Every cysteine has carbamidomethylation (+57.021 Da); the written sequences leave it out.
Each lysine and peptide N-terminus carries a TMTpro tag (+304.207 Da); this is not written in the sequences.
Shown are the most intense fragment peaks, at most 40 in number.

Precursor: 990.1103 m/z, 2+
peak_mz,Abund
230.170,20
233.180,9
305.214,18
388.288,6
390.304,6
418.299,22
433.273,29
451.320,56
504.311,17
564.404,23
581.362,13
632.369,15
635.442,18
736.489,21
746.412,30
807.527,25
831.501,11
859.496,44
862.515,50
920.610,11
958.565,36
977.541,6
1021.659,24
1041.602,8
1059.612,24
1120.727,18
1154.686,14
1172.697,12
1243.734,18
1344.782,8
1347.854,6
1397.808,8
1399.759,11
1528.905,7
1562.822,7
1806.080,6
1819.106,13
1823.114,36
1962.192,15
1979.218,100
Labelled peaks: 451.320 (y1 +K) | 564.404 (y2 +I) | 635.442 (y3 +A) | 736.489 (y4 +T) | 807.527 (y5 +A) | 920.610 (y6 +L) | 1021.659 (y7 +T) | 1120.727 (y8 +V) | 1347.854 (y10 +NI) | 433.273 (b1 +Q) | 504.311 (b2 +A) | 632.369 (b3 +Q) | 746.412 (b4 +N) | 859.496 (b5 +I) | 958.565 (b6 +V) | 1059.612 (b7 +T) | 1172.697 (b8 +L) | 1243.734 (b9 +A) | 1344.782 (b10 +T) | 1528.905 (b12 +AI) | 1041.602 (b7-H2O) | 1154.686 (b8-H2O) | 1397.808 (b11-H2O) | 831.501 (a5) | 1979.218 (p) | 305.214 (cleaved tag)
Putative IDs:
#1 QAQNIVTLATAIK (prob. 0.99)
Modified residues: only the fixed ones
Molecular formula: C76[13C]14H157N19[15N]4O25
Theoretical neutral mass: 1978.2072 Da
Precursor error: -0.6 ppm
Explained intensity: 73%
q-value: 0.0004
Protein match: Citramalyl-CoA lyase, mitochondrial (LOC103054680, A0A9F2WG84)
Residues: 236-248
Precursor neutral mass: 1978.206 Da

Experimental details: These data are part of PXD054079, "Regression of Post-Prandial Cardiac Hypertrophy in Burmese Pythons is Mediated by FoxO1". Sample source (organism): Python bivittatus. Experimental condition: material: heart ventricle tissue; mixed: pooled feeding timepoints (TMT multiplex). enzyme=trypsin. Which instrument? Q Exactive HF-X. Charge deconvolution was applied to those fragments whose charge was readable.